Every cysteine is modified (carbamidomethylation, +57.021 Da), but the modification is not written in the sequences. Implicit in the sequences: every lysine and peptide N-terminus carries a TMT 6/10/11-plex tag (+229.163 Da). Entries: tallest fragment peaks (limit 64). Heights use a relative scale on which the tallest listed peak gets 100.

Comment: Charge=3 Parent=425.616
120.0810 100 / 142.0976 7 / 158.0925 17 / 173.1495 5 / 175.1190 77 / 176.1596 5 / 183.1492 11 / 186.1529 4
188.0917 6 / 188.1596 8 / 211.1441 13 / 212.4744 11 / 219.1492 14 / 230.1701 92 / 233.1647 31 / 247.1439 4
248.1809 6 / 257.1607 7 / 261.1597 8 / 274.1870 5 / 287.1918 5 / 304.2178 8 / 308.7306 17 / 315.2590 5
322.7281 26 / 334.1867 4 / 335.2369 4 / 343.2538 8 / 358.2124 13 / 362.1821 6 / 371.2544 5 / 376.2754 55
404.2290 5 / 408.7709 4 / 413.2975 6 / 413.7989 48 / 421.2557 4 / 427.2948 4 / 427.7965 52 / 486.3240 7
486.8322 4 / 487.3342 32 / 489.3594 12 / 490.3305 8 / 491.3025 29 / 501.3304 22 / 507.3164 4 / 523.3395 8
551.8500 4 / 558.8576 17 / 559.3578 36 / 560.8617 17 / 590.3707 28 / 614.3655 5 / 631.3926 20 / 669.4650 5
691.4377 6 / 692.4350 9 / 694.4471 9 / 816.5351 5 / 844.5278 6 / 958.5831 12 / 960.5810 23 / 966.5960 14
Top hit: GKPLFVR (0.99)
Explained intensity: 43% | Backbone bonds with an ion: 6 of 6 | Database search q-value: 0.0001 | Protein match: Cytochrome b-c1 complex subunit Rieske, mitochondrial (Uqcrfs1, Q9CR68) | Location: 171-177
Fragment assignments:
  120.0810 F immonium
  158.0925 y1-NH3
  175.1190 y1
  230.1701 whole tag
  257.1607 y2-NH3
  274.1870 y2
  287.1918 b1
  322.7281 b2 2+
  358.2124 PLF internal
  371.2544 b3 2+
  404.2290 y3-NH3
  421.2557 y3
  427.7965 b4 2+
  501.3304 b5 2+
  614.3655 y5-NH3
  631.3926 y5

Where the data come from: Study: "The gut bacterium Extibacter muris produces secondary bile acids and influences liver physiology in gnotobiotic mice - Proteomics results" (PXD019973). The biological source of the sample is Mus musculus. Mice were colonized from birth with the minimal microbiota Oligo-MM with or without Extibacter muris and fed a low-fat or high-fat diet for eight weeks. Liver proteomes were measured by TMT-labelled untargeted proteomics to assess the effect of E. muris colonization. Recorded for this sample: material: liver. The peptides come from proteins digested with trypsin. Instrument | Q Exactive HF.